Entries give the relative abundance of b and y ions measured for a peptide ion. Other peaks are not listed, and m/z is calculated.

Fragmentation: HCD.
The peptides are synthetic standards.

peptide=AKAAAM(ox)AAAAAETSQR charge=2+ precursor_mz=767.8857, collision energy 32
904.448: 100.0 = y9, 975.485: 96.3 = y10, 833.411: 90.6 = y8
762.374: 62.3 = y7, 1193.558: 51.4 = y12, 200.139: 41.6 = b2
1122.521: 39.6 = y11, 691.337: 39.0 = y6, 342.214: 37.2 = b4
1264.595: 34.2 = y13, 491.257: 30.9 = y4, 1335.632: 29.1 = y14
271.176: 27.9 = b3, 413.251: 20.7 = b5, 631.323: 19.7 = b7
620.300: 18.4 = y5, 560.286: 17.3 = b6, 732.367: 15.2 = y15^2
702.360: 14.7 = b8, 175.119: 10.9 = y1, 773.397: 10.7 = b9
844.435: 9.1 = b10, 390.210: 8.1 = y3, 303.178: 5.9 = y2
1044.514: 5.5 = b12

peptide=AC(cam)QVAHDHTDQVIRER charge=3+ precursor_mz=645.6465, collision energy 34
738.869: 100.0 = y12^2, 577.307: 76.5 = y9^2, 788.403: 51.4 = y13^2
703.350: 49.8 = y11^2, 400.741: 46.2 = y6^2, 232.075: 37.6 = b2
852.432: 36.9 = y14^2, 175.119: 32.0 = y1, 360.134: 31.8 = b3
634.821: 15.9 = y10^2, 459.202: 12.6 = b4, 530.239: 12.4 = b5

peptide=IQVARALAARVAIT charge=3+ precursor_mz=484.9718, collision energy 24
606.383: 100.0 = y12^2, 670.412: 43.7 = y13^2, 667.425: 20.7 = b13^2
242.150: 16.6 = b2, 556.849: 16.4 = y11^2, 610.883: 12.8 = b12^2
120.066: 6.5 = y1, 701.430: 5.4 = y7, 630.393: 2.2 = y6
639.394: 2.2 = b6, 376.742: 2.0 = b7^2, 320.200: 1.6 = b6^2
341.218: 1.5 = b3, 233.150: 1.5 = y2, 412.255: 1.0 = b4
412.261: 1.0 = b8^2, 559.356: 0.7 = y5, 521.330: 0.5 = y10^2
814.515: 0.4 = y8, 752.478: 0.4 = b7, 284.682: 0.3 = b5^2

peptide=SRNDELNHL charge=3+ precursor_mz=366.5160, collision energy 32
473.210: 100.0 = b4, 269.161: 46.5 = y2, 383.204: 39.9 = y3
358.183: 34.1 = b3, 602.253: 26.3 = b5, 244.140: 24.1 = b2
132.102: 16.6 = y1, 496.288: 10.5 = y4, 237.109: 6.3 = b4^2